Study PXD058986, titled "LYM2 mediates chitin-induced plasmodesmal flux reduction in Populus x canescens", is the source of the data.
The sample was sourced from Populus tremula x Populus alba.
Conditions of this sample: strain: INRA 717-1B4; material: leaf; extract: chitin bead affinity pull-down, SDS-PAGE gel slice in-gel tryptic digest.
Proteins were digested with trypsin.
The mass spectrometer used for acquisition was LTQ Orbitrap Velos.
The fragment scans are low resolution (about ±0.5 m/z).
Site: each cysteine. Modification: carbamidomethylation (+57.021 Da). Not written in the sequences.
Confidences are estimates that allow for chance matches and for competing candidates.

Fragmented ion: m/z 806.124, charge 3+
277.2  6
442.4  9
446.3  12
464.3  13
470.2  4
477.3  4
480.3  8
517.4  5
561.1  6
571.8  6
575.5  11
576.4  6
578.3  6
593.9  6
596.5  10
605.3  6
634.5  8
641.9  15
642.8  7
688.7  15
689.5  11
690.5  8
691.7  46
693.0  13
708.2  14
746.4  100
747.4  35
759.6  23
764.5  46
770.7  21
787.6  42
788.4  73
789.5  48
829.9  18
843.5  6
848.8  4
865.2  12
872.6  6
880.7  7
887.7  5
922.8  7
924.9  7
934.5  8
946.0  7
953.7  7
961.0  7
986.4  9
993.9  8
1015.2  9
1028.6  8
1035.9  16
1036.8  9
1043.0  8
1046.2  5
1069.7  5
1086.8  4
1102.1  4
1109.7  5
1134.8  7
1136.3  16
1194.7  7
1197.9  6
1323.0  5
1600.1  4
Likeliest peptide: none found
Neutral mass: 2415.350 Da